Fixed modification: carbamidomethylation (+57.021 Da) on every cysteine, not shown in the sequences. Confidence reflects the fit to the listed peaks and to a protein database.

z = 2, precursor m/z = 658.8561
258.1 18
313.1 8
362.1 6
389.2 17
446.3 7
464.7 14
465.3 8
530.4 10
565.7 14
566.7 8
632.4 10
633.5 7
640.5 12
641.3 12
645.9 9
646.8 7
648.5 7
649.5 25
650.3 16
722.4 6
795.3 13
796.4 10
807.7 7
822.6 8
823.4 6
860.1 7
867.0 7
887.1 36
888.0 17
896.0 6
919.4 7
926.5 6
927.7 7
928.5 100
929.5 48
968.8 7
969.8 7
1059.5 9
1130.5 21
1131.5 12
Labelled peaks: y4 at 362.1; y9 at 928.5; y9(2+) at 464.7; y10 at 1059.5; y10(2+) at 530.4; y11 at 1130.5; y11(2+) at 565.7; b3 at 258.1; b4 at 389.2; y9 iso1 at 929.5; y11 iso1 at 1131.5
Peptide candidates:
#1 SVAMPGLLWGASK 90%
Chemical formula: C60H97N15O16S; Error: +1.4 ppm; Species: Ceratopteris richardii; Precursor neutral mass: 1315.698 Da

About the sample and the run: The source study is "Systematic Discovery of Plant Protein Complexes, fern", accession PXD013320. Species: Ceratopteris richardii. Experimental condition: run type: fraction series; material: frond extract; extract: native extract, size exclusion chromatography. Digestion of the proteins employed trypsin. Measurements were performed with Orbitrap Fusion as the instrument. Low-resolution MS/MS; allow 0.5 m/z on fragment masses.